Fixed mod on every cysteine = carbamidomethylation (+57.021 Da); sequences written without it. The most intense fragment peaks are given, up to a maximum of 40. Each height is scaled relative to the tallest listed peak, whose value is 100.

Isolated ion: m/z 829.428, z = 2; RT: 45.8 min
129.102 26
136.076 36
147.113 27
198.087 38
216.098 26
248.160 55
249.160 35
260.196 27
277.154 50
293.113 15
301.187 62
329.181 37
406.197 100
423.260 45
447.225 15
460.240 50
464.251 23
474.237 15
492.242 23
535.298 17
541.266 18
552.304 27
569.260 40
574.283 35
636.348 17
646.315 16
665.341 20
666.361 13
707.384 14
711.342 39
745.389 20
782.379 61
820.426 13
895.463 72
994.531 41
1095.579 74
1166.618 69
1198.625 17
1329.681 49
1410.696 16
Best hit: ASGLYATVIAHNPDTK
Estimated confidence: 99%
PTMs: none
Molecular formula: C73H116N20O24
Calculated mass: 1656.8471 Da
Share of listed intensity explained: 75%
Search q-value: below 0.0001
Precursor neutral mass: 1656.841 Da
Identified fragments: 147.113 y1+, 248.160 y2+, 460.240 y4+, 574.283 y5+, 711.342 y6+, 782.379 y7+, 895.463 y8+, 994.531 y9+, 1095.579 y10+, 1166.618 y11+, 1329.681 y12+, 665.341 y12++, 216.098 b3+, 329.181 b4+, 492.242 b5+, 1198.625 b12+, 1410.696 b14+, 129.102 y1-H2O+, 198.087 b3-H2O+, 474.237 b5-H2O+, 646.315 b7-H2O+, 745.389 b8-H2O+, 301.187 a4+, 464.251 a5+, 820.426 precursor-H2O++, 249.160 internal LY-CO, 277.154 internal LY, 136.076 immonium Y

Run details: Taxonomy: Nasonia vitripennis. Proteins were digested with trypsin. Tandem mass spectra were obtained on Q Exactive HF.